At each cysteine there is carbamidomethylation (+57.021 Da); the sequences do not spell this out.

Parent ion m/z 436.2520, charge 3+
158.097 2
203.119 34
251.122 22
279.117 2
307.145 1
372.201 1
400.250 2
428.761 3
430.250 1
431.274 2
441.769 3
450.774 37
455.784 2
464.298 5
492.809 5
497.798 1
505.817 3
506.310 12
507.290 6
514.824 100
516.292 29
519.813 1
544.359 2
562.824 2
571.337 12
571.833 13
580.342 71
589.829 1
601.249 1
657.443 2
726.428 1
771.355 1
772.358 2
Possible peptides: {"FMTNRLLQRK": 0.99}
Precursor mass error: +0.2 ppm; Intensity explained: 65%; Bond coverage: 6 of 9; Neutral mass: 1305.734 Da; Order not fixed by the main ion series: N4-R5, Q8-K10
Annotated peaks:
158.097 2 ?
203.119 34 ?
251.122 22 a2
279.117 2 b2
307.145 1 ?
372.201 1 internal TNR
400.250 2 ?
428.761 3 ?
430.250 1 precursor-H2O^3
431.274 2 y3
441.769 3 ?
450.774 37 ?
455.784 2 y7-NH3^2
464.298 5 y7^2
492.809 5 ?
497.798 1 ?
505.817 3 y8-H2O^2
506.310 12 y8-NH3^2
507.290 6 ?
514.824 100 y8^2
516.292 29 ?
519.813 1 ?
544.359 2 y4
562.824 2 ?
571.337 12 y9-H2O^2
571.833 13 y9-NH3^2
580.342 71 y9^2
589.829 1 ?
601.249 1 ?
657.443 2 y5
726.428 1 ?
771.355 1 ?
772.358 2 ?

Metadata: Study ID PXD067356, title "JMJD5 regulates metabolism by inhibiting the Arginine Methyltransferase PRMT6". Organisms in this study: Homo sapiens and Mus musculus. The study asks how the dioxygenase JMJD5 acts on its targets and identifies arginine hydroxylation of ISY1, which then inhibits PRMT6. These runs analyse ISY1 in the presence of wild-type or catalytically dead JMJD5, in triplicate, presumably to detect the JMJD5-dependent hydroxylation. Experimental condition: genotype: JMJD5 wild type. The proteins were cleaved with trypsin. Run on Orbitrap Fusion Lumos, fragmented with HCD.